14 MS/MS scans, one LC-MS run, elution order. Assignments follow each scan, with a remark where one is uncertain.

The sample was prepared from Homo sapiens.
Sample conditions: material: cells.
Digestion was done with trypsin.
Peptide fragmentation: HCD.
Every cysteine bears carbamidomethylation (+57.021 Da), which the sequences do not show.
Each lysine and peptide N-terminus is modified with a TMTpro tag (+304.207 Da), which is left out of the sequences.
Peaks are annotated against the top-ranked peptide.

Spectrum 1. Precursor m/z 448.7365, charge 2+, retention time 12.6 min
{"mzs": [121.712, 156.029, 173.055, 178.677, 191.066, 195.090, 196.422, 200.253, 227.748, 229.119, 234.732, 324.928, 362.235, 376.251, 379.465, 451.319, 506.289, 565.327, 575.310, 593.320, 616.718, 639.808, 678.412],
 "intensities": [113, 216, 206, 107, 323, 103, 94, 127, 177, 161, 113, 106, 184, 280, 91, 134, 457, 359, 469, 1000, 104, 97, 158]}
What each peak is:
y2: 191.07
b1: 362.24
b3: 506.29
b4: 593.32
y2-H2O: 173.06
b4-H2O: 575.31
a4: 565.33
int(LD): 229.12
Peptide candidates:
1. GSGSLDG	possible

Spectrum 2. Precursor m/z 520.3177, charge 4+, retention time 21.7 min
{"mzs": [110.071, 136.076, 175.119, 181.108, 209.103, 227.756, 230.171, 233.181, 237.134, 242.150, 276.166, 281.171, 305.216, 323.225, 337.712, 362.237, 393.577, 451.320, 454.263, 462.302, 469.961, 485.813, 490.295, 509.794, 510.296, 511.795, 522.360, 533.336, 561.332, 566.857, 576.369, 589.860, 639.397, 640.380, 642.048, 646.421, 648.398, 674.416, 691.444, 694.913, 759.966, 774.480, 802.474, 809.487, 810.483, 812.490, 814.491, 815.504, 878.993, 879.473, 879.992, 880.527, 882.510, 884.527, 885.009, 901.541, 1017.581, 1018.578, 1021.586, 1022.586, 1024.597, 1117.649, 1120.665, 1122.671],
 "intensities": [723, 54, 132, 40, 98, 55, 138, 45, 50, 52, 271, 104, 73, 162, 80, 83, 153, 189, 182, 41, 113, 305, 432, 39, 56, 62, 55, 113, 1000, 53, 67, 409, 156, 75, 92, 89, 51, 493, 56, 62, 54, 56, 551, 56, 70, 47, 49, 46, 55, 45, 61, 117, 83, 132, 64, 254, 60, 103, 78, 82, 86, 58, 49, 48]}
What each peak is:
y1: 451.32
b2: 490.30
b3: 561.33
b4: 674.42
a2: 462.30
a3: 533.34
a4: 646.42
tag ion: 305.22
Peptide candidates:
1. ANALLIREVDVEK	likely

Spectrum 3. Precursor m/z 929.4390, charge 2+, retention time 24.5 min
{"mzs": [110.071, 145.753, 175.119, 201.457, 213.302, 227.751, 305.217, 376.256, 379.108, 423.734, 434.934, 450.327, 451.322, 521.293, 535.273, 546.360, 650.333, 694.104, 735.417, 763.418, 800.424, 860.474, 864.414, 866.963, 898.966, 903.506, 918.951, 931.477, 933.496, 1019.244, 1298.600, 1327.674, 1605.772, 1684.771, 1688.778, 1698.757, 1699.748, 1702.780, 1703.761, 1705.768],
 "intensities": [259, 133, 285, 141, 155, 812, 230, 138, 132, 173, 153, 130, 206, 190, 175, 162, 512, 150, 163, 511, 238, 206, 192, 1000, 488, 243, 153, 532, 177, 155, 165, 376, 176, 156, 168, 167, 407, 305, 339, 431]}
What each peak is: no assignments
Peptide candidates: unknown

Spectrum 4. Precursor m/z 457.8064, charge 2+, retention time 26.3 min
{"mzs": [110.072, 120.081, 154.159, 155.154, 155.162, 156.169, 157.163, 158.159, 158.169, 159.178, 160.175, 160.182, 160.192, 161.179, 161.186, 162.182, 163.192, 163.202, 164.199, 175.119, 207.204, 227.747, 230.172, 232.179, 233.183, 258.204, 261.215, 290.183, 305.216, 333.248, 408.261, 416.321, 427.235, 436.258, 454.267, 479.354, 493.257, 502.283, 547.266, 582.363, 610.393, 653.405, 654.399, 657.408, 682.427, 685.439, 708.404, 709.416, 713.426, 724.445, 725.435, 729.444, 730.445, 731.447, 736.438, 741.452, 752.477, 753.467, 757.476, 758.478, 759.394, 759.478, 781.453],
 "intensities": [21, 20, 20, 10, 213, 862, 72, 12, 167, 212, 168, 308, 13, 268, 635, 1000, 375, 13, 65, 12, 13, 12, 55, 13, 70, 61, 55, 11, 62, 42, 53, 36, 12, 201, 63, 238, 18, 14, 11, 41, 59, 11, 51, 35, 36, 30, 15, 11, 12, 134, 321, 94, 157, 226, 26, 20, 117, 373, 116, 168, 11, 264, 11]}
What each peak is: no assignments
Peptide candidates: no reliable match

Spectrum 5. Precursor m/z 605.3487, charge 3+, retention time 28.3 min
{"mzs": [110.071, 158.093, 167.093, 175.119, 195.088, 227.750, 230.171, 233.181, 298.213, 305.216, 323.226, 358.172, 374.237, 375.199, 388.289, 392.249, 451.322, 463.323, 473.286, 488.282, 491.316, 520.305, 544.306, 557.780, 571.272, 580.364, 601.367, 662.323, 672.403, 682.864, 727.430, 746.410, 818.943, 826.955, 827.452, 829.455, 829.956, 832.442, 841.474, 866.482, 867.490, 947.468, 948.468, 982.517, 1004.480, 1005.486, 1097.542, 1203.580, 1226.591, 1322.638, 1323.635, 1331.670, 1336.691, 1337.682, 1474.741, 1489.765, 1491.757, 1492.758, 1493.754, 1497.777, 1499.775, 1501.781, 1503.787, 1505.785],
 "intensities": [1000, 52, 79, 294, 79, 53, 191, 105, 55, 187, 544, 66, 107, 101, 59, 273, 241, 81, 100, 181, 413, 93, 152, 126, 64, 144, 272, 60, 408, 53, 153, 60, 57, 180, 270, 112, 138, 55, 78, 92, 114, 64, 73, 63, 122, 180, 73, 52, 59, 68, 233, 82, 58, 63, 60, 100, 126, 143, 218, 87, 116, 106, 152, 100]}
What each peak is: no assignments
Peptide candidates: unknown

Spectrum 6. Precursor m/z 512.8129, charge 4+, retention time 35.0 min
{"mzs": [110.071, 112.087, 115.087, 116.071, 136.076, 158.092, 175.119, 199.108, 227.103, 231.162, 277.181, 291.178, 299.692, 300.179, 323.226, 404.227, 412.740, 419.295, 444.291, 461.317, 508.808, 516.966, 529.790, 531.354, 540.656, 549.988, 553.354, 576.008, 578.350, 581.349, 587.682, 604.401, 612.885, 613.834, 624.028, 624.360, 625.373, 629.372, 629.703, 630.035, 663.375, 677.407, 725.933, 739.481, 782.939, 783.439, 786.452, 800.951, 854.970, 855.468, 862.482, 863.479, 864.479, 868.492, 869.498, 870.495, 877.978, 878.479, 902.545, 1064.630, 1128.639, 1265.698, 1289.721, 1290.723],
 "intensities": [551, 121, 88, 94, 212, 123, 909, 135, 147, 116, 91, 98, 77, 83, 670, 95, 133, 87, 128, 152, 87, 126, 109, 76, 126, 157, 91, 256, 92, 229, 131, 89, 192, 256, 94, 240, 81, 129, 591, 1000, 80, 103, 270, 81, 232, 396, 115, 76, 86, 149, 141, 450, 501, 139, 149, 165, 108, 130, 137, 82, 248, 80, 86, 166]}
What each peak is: no assignments
Peptide candidates: unassigned

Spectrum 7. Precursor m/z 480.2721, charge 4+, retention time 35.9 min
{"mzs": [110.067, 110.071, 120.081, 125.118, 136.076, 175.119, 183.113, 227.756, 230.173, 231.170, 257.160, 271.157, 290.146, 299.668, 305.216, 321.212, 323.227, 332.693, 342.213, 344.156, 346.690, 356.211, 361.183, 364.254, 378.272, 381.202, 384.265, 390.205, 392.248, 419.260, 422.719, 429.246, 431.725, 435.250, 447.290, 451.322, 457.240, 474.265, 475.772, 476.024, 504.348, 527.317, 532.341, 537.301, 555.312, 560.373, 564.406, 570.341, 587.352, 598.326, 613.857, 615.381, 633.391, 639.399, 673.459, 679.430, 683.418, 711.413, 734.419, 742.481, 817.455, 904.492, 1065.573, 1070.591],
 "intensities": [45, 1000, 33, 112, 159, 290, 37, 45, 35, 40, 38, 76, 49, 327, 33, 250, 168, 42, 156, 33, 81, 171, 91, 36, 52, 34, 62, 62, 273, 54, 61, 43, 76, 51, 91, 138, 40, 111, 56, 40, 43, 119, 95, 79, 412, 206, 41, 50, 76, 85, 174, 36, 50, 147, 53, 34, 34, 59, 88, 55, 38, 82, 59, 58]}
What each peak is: no assignments
Peptide candidates: unidentified

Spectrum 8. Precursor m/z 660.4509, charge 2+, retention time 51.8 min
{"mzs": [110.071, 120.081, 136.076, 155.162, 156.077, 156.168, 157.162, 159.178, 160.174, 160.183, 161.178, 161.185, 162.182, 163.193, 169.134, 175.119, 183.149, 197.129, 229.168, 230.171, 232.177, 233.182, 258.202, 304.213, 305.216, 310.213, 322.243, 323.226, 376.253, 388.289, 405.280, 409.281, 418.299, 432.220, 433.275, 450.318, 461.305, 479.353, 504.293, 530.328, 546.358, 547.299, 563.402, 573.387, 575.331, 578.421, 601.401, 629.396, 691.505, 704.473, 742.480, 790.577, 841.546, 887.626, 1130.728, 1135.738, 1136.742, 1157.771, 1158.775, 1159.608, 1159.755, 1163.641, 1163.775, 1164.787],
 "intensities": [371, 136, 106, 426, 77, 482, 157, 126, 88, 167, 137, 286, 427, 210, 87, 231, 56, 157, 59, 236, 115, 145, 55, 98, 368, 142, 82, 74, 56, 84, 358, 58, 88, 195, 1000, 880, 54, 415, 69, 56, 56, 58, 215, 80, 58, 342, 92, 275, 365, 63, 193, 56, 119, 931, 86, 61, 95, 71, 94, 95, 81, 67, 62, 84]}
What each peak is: no assignments
Peptide candidates: not identified

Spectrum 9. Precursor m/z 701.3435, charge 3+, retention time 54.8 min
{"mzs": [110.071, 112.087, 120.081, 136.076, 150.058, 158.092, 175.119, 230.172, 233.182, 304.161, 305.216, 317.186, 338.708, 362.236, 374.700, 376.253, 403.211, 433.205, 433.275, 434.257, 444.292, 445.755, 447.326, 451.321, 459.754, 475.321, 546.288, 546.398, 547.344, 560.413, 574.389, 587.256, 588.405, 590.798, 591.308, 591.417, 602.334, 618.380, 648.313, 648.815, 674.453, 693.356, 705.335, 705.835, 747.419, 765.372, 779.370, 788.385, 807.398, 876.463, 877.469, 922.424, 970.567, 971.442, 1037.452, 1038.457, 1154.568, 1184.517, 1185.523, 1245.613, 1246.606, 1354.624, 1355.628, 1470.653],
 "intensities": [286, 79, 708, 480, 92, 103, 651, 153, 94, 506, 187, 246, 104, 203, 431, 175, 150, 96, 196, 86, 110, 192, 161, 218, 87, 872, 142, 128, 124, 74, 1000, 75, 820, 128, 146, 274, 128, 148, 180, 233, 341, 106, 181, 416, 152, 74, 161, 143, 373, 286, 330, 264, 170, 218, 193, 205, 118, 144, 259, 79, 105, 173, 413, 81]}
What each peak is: no assignments
Peptide candidates: no reliable match

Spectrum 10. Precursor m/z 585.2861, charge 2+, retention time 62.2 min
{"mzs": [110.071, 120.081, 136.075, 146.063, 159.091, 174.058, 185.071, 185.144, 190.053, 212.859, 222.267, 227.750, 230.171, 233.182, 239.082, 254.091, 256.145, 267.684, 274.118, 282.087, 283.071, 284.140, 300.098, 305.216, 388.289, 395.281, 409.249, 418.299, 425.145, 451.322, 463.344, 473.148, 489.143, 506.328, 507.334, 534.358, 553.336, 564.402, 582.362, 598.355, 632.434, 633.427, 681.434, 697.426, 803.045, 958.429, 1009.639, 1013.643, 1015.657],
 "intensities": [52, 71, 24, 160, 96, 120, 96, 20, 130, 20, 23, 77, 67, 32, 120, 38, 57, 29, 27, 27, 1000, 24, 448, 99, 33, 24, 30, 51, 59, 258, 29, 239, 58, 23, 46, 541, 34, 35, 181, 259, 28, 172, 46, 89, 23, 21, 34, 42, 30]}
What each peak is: no assignments
Peptide candidates: no confident match

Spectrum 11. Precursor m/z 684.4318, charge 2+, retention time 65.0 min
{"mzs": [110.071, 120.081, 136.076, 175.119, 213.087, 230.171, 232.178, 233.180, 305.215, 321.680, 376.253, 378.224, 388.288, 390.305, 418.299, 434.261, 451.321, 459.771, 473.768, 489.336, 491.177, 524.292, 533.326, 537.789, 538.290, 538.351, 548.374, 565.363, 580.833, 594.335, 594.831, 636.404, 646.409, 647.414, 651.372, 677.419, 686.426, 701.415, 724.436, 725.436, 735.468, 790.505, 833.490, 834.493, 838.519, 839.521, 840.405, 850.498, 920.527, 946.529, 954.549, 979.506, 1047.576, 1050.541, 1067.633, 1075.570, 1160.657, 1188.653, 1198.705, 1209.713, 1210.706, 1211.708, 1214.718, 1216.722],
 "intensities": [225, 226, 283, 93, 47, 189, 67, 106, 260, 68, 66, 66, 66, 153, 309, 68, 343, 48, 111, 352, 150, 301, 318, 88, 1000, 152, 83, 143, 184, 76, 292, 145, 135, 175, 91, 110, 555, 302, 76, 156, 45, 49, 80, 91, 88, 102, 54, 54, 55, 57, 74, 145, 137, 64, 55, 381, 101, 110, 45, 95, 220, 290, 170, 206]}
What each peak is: no assignments
Peptide candidates: unknown

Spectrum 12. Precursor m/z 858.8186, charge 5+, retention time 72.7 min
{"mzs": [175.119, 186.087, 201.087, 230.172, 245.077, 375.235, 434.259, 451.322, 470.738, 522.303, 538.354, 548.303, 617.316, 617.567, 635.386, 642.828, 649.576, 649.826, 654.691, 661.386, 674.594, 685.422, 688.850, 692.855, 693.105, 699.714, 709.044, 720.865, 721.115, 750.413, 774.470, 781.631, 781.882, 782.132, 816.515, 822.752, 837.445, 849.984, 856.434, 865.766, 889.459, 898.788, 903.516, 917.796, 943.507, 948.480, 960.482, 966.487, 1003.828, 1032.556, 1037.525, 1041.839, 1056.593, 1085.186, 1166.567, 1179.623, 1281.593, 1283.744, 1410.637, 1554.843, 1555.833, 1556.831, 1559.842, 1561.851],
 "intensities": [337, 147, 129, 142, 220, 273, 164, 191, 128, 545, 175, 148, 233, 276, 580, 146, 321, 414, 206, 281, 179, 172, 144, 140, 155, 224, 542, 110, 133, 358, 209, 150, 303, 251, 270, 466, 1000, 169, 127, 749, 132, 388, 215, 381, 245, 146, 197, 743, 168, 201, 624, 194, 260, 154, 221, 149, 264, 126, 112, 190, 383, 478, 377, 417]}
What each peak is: no assignments
Peptide candidates: no peptide assigned
Part of the spectrum fits: ENILEEFSK, 2+, precursor 858.99. Ions: y1 451.32, y2 538.35, b2 548.30, b3 661.39, y3 685.42, b4 774.47, b5 903.52, y5 943.51, b6 1032.56, y6 1056.59, b7 1179.62

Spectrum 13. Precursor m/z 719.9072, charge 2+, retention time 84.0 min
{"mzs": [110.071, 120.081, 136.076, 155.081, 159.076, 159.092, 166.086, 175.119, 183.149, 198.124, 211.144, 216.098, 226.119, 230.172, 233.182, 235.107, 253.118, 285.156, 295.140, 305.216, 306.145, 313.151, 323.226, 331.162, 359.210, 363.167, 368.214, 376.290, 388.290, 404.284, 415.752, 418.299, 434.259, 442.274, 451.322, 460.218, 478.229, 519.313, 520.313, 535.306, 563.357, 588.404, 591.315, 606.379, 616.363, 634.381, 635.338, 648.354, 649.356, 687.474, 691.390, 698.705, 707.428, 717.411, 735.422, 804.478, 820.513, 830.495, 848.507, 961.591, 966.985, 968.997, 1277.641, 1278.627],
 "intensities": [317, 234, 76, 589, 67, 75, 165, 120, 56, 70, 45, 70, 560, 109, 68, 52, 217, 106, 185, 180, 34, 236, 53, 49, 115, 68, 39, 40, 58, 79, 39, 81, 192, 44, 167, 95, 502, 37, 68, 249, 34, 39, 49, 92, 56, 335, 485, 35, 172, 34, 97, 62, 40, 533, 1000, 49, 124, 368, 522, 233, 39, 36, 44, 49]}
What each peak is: no assignments
Peptide candidates: no reliable match

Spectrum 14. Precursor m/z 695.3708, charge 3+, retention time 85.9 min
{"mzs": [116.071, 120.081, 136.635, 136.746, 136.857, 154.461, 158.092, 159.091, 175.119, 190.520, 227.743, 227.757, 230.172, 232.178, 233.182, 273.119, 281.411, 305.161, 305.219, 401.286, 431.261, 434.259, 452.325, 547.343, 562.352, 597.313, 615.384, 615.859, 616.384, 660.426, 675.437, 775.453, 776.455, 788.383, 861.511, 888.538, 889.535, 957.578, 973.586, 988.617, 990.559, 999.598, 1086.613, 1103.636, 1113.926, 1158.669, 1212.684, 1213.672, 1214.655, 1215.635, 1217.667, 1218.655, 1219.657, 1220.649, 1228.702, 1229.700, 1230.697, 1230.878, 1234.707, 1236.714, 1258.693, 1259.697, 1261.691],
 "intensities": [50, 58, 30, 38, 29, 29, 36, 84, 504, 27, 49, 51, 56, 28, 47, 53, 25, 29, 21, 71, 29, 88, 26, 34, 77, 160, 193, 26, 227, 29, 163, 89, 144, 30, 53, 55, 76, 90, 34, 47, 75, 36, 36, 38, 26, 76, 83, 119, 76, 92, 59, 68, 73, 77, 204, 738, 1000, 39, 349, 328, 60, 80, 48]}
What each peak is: no assignments
Peptide candidates: not identified